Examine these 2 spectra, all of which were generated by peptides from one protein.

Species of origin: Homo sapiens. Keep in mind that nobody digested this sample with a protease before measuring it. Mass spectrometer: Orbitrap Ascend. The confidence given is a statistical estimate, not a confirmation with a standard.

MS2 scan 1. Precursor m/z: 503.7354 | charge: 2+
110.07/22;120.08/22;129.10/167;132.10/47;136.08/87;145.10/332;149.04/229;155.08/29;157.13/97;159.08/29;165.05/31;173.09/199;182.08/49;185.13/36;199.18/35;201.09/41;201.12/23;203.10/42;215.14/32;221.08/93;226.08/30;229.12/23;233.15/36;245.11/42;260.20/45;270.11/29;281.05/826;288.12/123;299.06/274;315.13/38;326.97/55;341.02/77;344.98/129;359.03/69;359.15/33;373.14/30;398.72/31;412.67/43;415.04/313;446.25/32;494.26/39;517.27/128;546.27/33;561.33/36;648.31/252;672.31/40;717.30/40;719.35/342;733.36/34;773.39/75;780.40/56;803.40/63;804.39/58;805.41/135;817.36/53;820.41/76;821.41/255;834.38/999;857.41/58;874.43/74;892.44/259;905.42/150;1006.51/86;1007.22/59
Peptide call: TADAMNREV
Confidence: 99%
Other possibilities: none found
Fragment assignments:
517.27 → y(4)
648.31 → y(5)
719.35 → y(6)
834.38 → y(7)
905.42 → y(8)
173.09 → b(2)
288.12 → b(3)
359.15 → b(4)
229.12 → y(2)-H2O
817.36 → y(7)-NH3
155.08 → b(2)-H2O
270.11 → b(3)-H2O
145.10 → a(2)

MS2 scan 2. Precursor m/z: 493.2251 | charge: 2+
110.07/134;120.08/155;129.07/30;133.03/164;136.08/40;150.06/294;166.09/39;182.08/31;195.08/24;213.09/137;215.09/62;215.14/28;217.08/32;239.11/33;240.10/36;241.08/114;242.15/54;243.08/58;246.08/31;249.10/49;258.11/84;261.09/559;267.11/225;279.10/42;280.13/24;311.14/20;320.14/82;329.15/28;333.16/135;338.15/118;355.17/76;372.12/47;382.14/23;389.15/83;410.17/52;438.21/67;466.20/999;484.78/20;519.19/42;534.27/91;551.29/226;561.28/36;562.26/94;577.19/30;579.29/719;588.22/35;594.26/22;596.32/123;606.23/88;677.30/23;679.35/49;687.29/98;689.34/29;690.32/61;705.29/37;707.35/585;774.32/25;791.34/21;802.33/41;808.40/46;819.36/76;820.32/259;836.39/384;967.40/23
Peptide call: HEAQIQEM
Confidence: 99%
Other possibilities: none found
Fragment assignments:
150.06 → y(1)
279.10 → y(2)
267.11 → b(2)
338.15 → b(3)
466.20 → b(4)
579.29 → b(5)
707.35 → b(6)
836.39 → b(7)
261.09 → y(2)-H2O
389.15 → y(3)-H2O
249.10 → b(2)-H2O
320.14 → b(3)-H2O
561.28 → b(5)-H2O
562.26 → b(5)-NH3
689.34 → b(6)-H2O
690.32 → b(6)-NH3
819.36 → b(7)-NH3
239.11 → a(2)
438.21 → a(4)
551.29 → a(5)
679.35 → a(6)
808.40 → a(7)
240.10 → internal QE-H2O
242.15 → internal QI
258.11 → internal QE
311.14 → internal EAQ-H2O
329.15 → internal EAQ
110.07 → imm H

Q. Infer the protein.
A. Myosin-9 (MYH9, P35579).